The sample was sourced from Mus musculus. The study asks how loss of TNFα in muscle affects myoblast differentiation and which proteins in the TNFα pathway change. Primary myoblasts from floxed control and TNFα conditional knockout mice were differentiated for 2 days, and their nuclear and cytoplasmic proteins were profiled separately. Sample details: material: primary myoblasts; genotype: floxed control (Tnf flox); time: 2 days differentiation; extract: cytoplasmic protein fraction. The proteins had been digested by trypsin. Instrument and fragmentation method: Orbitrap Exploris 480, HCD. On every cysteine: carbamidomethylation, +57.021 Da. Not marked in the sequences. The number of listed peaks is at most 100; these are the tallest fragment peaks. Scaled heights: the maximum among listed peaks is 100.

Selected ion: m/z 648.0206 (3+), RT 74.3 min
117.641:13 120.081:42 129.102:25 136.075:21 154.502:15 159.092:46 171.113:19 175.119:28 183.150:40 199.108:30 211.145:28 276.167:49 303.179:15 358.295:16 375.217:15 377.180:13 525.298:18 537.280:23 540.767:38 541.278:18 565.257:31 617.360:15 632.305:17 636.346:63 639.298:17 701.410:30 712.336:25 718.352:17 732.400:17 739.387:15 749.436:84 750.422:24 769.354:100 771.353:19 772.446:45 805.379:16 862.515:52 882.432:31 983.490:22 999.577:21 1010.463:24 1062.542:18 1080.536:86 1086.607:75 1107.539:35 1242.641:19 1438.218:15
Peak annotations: y(1) +R at 175.12 | y(2) +T at 276.17 | y(5) +SSD at 565.26 | y(6) +F at 712.34 | y(7) +G at 769.35 | y(8) +L at 882.43 | y(9) +T at 983.49 | y(10) +P at 1080.54 | y(10) 2+ at 540.77 | b(5) at 537.28 | b(6) +V at 636.35 | b(7) +L at 749.44 | b(7) 2+ at 375.22 | b(8) +L at 862.52 | b(7)-NH3 at 732.40 | LG internal at 171.11 | LP-CO internal at 183.15 | PT internal at 199.11 | LP internal at 211.15 | imm F at 120.08
Candidates, best first:
1) AHLSQVLLPTLGFSSDTR 0.99
Formula: C86H140N24O27 | Calculated mass: 1941.0320 Da | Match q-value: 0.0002 | Source protein: F-box only protein 7 (Fbxo7, Q3U7U3) | Taxon: Mus musculus | Order taken from the database: A1-Q5, S14-D16